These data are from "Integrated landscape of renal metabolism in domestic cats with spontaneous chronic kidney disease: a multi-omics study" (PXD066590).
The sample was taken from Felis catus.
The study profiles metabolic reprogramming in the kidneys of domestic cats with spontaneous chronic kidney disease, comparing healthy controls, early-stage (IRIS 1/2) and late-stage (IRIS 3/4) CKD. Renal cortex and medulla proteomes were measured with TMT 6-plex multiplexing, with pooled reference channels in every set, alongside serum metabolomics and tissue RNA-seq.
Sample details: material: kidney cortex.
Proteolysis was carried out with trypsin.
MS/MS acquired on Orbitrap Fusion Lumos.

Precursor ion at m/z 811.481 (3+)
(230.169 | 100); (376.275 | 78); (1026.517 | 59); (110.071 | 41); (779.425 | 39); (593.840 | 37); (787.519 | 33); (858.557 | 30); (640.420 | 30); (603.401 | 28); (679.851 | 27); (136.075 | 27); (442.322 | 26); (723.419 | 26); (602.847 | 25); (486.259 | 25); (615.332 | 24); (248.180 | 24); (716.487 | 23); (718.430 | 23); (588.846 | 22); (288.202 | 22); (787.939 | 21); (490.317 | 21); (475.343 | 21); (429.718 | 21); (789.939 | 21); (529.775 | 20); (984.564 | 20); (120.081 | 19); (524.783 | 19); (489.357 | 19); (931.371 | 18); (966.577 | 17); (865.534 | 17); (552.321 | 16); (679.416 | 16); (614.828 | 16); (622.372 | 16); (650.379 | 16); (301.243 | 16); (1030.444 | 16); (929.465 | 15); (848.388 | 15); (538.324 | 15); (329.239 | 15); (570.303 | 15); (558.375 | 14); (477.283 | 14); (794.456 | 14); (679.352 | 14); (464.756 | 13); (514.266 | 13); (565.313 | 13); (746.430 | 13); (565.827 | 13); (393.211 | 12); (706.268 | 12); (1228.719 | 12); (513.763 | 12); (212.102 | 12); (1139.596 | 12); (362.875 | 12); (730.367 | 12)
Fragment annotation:
376.275: y1
490.317: y2
603.401: y3
716.487: y4
787.519: y5
858.557: y6
329.239: b1
442.322: b2
640.420: b4
865.534: b6
966.577: b7
552.321: b8 2+
602.847: b9 2+
723.419: b11 2+
787.939: b12 2+
593.840: b9-H2O 2+
650.379: b10-H2O 2+
779.425: b12-NH3 2+
301.243: a1
110.071: imm. H
230.169: intact tag
Candidate: [TMT6plex]-VLPTPQTHTIQEAALLNK[TMT6plex]
Estimated confidence: high
Molecular formula: C104[13C]8H188N26[15N]2O31
Backbone bonds with an ion: 14 of 17
From protein: Transglutaminase-like domain-containing protein (EPB42, A0ABI7ZGA9)
Location: 228-245
Organism: Felis catus
Observed mass: 2431.421 Da